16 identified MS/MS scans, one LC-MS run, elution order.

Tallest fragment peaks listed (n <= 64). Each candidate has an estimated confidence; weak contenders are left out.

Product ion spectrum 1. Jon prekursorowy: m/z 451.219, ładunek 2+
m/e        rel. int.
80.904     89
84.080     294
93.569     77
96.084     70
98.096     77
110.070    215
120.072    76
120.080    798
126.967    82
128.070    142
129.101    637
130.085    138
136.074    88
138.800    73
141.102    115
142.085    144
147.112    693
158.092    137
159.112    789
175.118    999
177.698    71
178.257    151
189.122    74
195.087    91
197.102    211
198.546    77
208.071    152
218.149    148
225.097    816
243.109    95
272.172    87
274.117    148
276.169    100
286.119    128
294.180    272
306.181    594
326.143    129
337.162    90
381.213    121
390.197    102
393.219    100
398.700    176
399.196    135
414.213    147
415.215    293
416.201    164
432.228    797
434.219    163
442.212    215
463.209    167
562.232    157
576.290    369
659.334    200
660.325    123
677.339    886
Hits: {"SHTLC[+71.0371]NR": "highly likely, 90%"}
Peak annotations:
y1	175.12
y3	463.21
y4	576.29
y5	677.34
b2	225.10
b3	326.14
y1-NH3	158.09
y5-H2O	659.33
y6-H2O^2+	398.70
a2	197.10
precursor-H2O^2+	442.21
imm(H)	110.07

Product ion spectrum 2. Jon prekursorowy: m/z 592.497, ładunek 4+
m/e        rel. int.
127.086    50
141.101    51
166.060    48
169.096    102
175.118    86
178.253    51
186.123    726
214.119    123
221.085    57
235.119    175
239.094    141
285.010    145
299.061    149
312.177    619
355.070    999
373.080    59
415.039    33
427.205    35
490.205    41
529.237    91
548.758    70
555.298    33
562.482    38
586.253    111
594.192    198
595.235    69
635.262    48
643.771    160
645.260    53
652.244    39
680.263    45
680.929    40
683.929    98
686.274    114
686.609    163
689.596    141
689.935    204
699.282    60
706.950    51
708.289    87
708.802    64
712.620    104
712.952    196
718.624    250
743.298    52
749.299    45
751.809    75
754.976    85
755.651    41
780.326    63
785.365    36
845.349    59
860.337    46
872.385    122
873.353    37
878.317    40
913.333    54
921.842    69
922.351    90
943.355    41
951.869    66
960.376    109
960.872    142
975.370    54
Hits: {"NVPHGC[+71.0371]EGSEDNGQSDDKDHR": "highly likely, 90%"}
Peak annotations:
y1	175.12
y2	312.18
y3	427.21
y4	555.30
y7	872.39
y9^2+	529.24
y10^2+	586.25
y11^2+	643.77
y12^2+	708.29
y13^2+	751.81
y14^2+	780.33
y17^2+	960.38
y18^3+	686.27
y19^3+	718.62
b2	214.12
y11-NH3^2+	635.26
y12-H2O^2+	699.28
y13-NH3^2+	743.30
y17-NH3^2+	951.87
a2	186.12
int(PH)	235.12
y18^3+ M+1	686.61
y17^2+ M+1	960.87

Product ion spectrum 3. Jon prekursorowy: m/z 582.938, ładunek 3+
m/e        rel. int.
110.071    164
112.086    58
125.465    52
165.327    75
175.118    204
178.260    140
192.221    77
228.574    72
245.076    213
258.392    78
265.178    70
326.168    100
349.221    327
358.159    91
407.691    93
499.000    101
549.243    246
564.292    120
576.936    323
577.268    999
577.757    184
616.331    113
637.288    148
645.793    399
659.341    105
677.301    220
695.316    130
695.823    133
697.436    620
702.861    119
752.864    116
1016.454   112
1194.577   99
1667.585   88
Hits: {"EDIVHHTTHQAC[+71.0371]ER": "highly likely, 90%"}
Peak annotations:
y1	175.12
y4	549.24
y5	677.30
y6^2+	407.69
y8	1016.45
y9^2+	577.27
y10^2+	645.79
y11^2+	695.32
b2	245.08
b3	358.16
y10-NH3^2+	637.29
precursor-H2O^3+	576.94
imm(H)	110.07
imm(R-NH3)	112.09
y11^2+ M+1	695.82

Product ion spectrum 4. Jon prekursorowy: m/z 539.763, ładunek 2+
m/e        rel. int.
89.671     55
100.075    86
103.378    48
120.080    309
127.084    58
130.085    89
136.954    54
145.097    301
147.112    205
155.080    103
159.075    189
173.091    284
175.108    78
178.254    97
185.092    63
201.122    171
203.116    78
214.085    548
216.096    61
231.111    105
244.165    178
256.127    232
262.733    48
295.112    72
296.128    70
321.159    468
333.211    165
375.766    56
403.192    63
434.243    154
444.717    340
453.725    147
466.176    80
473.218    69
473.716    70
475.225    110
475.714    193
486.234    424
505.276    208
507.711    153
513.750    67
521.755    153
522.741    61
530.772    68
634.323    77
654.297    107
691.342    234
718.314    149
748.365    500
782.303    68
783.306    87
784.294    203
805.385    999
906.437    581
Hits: {"ATTGGGEALC[+71.0371]K": "highly likely, 90%"}
Peak annotations:
y1	147.11
y2	321.16
y3	434.24
y4	505.28
y5	634.32
y6	691.34
y7	748.37
y8	805.39
y8^2+	403.19
y9	906.44
y9^2+	453.73
b2	173.09
y1-NH3	130.09
y9-H2O^2+	444.72
b2-H2O	155.08
b3-H2O	256.13
a2	145.10
int(TG)	159.08
int(TGG)	216.10

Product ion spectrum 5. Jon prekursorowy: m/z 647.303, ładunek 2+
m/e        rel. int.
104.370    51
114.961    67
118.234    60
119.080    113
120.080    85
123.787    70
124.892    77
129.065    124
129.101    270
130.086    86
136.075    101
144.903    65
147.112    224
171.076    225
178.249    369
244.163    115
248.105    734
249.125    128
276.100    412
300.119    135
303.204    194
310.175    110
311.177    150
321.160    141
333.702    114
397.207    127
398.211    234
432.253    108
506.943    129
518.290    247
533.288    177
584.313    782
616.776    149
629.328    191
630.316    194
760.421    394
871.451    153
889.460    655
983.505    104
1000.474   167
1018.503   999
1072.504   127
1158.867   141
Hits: {"TC[+71.0371]EELESQGVK": "highly likely, 90%"}
Peak annotations:
y1	147.11
y3	303.20
y5	518.29
y7	760.42
y8	889.46
y9	1018.50
b2	276.10
y1-H2O	129.10
y1-NH3	130.09
y6-H2O	629.33
y6-NH3	630.32
y8-H2O	871.45
a2	248.11

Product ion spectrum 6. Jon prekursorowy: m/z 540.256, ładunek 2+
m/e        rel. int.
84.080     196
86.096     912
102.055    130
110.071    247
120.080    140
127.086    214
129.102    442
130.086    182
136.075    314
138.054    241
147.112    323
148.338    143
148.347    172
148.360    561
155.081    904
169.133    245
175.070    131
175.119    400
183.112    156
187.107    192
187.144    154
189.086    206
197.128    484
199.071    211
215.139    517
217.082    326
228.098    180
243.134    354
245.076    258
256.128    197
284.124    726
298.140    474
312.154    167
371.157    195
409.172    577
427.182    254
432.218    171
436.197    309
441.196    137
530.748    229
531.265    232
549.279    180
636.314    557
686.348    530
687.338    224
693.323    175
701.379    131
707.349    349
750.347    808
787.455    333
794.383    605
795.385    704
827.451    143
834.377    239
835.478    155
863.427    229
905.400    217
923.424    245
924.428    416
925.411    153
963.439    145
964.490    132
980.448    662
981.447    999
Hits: {"DTLGM[Oxidation]EEIR": "almost certain, 99%"}
Peak annotations:
y1	175.12
y5	693.32
y6	750.35
y7	863.43
y7^2+	432.22
y8	964.49
b2	217.08
b8	905.40
y6-CH4SO	686.35
b2-H2O	199.07
b3-H2O	312.15
a2	189.09
imm(L/I)	86.10
imm(E)	102.06

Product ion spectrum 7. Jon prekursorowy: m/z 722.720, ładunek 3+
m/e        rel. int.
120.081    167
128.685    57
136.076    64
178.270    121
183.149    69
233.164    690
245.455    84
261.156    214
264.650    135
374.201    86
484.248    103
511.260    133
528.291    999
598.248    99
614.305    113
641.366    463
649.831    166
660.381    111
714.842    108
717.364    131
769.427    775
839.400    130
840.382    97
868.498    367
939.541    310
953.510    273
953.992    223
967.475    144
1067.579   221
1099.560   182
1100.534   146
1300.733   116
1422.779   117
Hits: {"FISSTAHNLQQAVQLPQQR": "highly likely, 90%"}
Peak annotations:
y4	528.29
y4^2+	264.65
y5	641.37
y6	769.43
y7	868.50
y8	939.54
y9	1067.58
y12	1422.78
y17^2+	953.51
b2	261.16
b10	1099.56
b11^2+	614.31
b12^2+	649.83
y4-NH3	511.26
a2	233.16
int(NLQQ)	484.25
imm(F)	120.08

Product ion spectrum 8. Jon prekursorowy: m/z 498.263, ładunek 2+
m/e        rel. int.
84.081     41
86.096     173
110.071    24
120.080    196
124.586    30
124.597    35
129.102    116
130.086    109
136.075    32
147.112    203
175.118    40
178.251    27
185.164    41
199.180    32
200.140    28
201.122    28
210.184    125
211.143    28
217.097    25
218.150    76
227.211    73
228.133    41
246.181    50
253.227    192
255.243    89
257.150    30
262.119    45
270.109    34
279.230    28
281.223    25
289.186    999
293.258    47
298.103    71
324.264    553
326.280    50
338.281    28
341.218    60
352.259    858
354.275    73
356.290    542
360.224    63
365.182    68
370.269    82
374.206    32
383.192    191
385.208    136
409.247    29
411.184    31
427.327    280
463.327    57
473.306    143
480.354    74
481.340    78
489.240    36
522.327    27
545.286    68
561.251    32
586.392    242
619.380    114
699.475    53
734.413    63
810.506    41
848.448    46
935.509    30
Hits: {"FNDPLYVK": "highly likely, 90%"}
Peak annotations:
y1	147.11
y2	246.18
y3	409.25
y4	522.33
y5	619.38
y6	734.41
y7	848.45
b2	262.12
y1-H2O	129.10
y1-NH3	130.09
imm(K-NH3)	84.08
imm(L/I)	86.10
imm(F)	120.08
imm(Y)	136.08

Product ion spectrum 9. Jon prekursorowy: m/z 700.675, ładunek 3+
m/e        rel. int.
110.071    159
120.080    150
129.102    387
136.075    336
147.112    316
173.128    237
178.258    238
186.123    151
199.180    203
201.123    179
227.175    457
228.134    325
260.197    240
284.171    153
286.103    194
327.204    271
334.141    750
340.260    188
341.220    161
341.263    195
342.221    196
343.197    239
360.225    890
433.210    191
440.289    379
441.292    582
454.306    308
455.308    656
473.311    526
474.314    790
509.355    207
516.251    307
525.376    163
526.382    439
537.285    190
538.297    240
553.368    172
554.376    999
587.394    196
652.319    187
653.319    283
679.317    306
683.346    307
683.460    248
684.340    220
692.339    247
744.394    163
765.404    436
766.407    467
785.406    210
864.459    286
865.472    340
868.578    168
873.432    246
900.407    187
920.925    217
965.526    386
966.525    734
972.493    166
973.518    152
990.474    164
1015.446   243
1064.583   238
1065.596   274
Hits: {"KNSDSLVEVIDGSHDEDLK": "highly likely, 90%"}
Peak annotations:
y1	147.11
y2	260.20
y8	900.41
y9	1015.45
b7	744.39
b8	873.43
b9	972.49
b17^2+	920.93
y1-H2O	129.10
imm(H)	110.07

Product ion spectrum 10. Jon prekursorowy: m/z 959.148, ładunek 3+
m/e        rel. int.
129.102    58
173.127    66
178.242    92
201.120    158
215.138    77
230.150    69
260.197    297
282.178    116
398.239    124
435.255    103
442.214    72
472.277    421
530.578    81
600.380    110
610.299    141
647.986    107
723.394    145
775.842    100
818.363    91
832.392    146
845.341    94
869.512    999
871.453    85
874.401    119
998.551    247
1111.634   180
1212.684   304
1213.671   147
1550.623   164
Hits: {"ISVESGGC[+71.0371]HGFQYNLTLEPATKPDIK": "highly likely, 90%"}
Peak annotations:
y2	260.20
y4	472.28
y5	600.38
y8	869.51
y8^2+	435.26
y9	998.55
y10	1111.63
y11	1212.68
b2	201.12
b14^2+	775.84
b15^2+	832.39
y1-H2O	129.10
b3-H2O	282.18
b16-NH3^2+	874.40
a2	173.13
int(LT)	215.14
int(TK)	230.15
int(PATK)	398.24

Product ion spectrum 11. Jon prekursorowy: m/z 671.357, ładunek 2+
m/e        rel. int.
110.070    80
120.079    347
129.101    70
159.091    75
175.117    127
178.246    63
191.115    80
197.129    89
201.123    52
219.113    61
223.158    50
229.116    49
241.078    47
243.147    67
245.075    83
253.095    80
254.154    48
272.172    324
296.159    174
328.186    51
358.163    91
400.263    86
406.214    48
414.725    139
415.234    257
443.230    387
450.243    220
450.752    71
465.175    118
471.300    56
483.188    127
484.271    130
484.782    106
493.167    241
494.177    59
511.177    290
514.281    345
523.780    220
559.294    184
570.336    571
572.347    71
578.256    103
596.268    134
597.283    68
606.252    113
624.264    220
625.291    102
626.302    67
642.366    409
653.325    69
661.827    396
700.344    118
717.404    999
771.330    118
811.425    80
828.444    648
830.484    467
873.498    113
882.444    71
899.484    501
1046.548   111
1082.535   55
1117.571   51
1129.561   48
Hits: {"[Gln->pyro-Glu]-QIAFAWQNKPR": "almost certain, 99%"}
Peak annotations:
y1	175.12
y2	272.17
y3	400.26
y5	642.37
y6	828.44
y6^2+	414.73
y7	899.48
y7^2+	450.24
y8	1046.55
y8^2+	523.78
y9	1117.57
y9^2+	559.29
b3	296.16
b4	443.23
b6	700.34
y6-NH3	811.43
y6-NH3^2+	406.21
y7-NH3	882.44
a2	197.13
a4	415.23
int(AF-CO)	191.12
int(AF)	219.11
imm(F)	120.08
imm(W)	159.09

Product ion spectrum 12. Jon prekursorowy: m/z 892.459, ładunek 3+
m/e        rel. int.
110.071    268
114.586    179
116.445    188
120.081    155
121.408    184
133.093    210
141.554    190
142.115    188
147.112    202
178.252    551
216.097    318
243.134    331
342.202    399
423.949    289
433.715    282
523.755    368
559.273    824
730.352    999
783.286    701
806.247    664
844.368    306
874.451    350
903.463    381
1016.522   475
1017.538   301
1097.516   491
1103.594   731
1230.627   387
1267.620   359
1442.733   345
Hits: {"SQLSHHLQDALNDLSIEEKEQLK": "highly likely, 90%"}
Peak annotations:
y1	147.11
y7	903.46
y9	1103.59
b2	216.10
b9^2+	523.76
b10^2+	559.27
b11	1230.63
b13^2+	730.35
imm(H)	110.07

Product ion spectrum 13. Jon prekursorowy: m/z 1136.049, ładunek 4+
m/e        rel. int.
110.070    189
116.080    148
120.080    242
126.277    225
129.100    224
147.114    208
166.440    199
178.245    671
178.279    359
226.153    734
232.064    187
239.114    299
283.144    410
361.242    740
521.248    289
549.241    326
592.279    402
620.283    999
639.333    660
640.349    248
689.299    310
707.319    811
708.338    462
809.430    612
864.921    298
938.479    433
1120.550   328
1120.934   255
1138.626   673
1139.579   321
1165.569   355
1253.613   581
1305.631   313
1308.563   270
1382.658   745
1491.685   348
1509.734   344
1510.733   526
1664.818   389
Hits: {"YFTHASPTLFNAGTPKPQM[+15.9949]SSC[+71.0371]FLVAM[+15.9949]KEDSIEGIYDTLK": "highly likely, 90%"}
Peak annotations:
y1	147.11
y3	361.24
y5	639.33
y7	809.43
y8	938.48
y11	1253.61
y12	1382.66
y15^2+	864.92
b4	549.24
b5	620.28
b6	707.32
b10	1165.57
y1-H2O	129.10
b6-H2O	689.30
b14-NH3	1491.69
a2	283.14
a4	521.25
int(PK)	226.15
int(TH)	239.11
imm(H)	110.07
imm(F)	120.08

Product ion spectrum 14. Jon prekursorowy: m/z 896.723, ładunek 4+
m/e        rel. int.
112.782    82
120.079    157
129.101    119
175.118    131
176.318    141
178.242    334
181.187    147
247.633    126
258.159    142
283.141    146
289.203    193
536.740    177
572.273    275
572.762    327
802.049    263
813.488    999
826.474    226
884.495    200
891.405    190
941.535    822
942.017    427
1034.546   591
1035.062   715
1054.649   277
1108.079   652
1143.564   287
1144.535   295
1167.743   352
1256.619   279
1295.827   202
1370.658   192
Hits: {"VWNKPSDMNALIFWDDNELQLLKPSLVLER": "highly likely, 90%"}
Peak annotations:
y1	175.12
y7	813.49
y9	1054.65
y10	1167.74
y11	1295.83
y14^2+	826.47
y16^2+	941.54
y17^2+	1034.55
y18^2+	1108.08
b9^2+	536.74
b10^2+	572.27
b11	1256.62
a2	258.16
imm(F)	120.08

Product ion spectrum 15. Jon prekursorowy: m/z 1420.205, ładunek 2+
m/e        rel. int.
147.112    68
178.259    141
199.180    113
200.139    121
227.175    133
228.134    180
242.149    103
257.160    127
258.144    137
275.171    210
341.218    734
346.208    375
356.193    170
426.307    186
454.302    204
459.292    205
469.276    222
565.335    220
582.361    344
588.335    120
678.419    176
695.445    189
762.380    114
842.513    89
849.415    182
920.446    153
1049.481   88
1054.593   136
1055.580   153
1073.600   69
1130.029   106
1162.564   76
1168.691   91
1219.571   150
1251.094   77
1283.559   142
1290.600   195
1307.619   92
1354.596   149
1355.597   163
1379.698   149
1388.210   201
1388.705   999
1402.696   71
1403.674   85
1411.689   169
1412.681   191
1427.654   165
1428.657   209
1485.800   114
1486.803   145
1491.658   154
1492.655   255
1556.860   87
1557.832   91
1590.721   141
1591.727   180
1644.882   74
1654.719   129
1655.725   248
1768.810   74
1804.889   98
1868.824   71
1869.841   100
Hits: {"LLNIQIFETIYHASM[+15.9949]EASC[+71.0371]ELAQK": "highly likely, 90%"}
Peak annotations:
y1	147.11
y2	275.17
y3	346.21
y4	459.29
y5	588.34
y6	762.38
y7	849.42
y8	920.45
y11	1283.56
y12	1354.60
y13	1491.66
y14	1654.72
b2	227.18
b3	341.22
b4	454.30
b5	582.36
b6	695.45
b7	842.51
b12	1485.80
y2-H2O	257.16
y2-NH3	258.14
y12-CH4SO	1290.60
y13-CH4SO	1427.65
y14-CH4SO	1590.72
b5-NH3	565.34
b6-NH3	678.42
b9-H2O	1054.59
b9-NH3	1055.58
a2	199.18
a4	426.31
precursor-CH4SO^2+	1388.21
precursor-NH3^2+	1411.69
int(LN-CO)	200.14
int(LN)	228.13
int(IQ)	242.15
int(NIQ)	356.19
int(LNIQ)	469.28
y12 M+1	1355.60
y13-CH4SO M+1	1428.66
b12 M+1	1486.80
y13 M+1	1492.66
y14-CH4SO M+1	1591.73
y14 M+1	1655.73

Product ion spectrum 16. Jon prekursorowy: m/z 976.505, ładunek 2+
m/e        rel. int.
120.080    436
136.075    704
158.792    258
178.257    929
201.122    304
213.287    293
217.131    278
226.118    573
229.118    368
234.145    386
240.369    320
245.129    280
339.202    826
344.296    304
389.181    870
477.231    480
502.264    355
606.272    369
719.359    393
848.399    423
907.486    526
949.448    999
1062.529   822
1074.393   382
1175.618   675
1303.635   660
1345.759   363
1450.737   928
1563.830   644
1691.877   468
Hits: {"YPQLFQLLTELENESK": "almost certain, 99%"}
Peak annotations:
y2	234.15
y4	477.23
y5	606.27
y6	719.36
y7	848.40
y8	949.45
y9	1062.53
y10	1175.62
y12	1450.74
y13	1563.83
y14	1691.88
b3	389.18
b4	502.26
int(PQ)	226.12
int(PQL)	339.20
imm(F)	120.08
imm(Y)	136.08

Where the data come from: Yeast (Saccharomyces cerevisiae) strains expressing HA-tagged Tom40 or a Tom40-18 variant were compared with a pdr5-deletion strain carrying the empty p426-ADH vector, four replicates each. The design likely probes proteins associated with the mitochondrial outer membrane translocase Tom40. Conditions of this sample: organism: Saccharomyces cerevisiae. Peptides were produced with trypsin as the protease. Fragmentation method: HCD.